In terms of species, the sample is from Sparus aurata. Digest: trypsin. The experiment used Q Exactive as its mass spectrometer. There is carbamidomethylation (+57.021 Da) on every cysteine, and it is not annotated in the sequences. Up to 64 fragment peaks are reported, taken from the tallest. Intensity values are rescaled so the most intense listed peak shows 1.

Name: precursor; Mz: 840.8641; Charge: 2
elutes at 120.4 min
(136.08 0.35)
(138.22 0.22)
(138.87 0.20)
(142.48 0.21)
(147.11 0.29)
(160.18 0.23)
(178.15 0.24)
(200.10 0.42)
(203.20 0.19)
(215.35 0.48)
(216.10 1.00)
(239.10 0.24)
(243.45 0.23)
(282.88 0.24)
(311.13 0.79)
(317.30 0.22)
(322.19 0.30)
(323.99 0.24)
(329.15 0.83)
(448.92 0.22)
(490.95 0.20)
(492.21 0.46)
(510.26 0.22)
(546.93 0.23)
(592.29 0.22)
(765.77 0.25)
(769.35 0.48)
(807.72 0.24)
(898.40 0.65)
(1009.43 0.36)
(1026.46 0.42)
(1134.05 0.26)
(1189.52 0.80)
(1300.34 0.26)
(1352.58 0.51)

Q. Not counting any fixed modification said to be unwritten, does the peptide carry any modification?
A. Yes. Modification(s): acetylation on the N-terminus.

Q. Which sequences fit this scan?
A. [+42.0106]-ASQYYQEMQESFK
Confidence in the match: high, 99%

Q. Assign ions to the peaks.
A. internal SQ at 216.10 | b3 at 329.15 | y9 at 1189.52 | b3-H2O at 311.13 | y7 at 898.40 | y10 at 1352.58 | y6 at 769.35 | b4 at 492.21 | y8 at 1026.46 | y8-NH3 at 1009.43 | immonium Y at 136.08 | y1 at 147.11 | y4 at 510.26

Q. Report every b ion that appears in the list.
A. b3 and b4.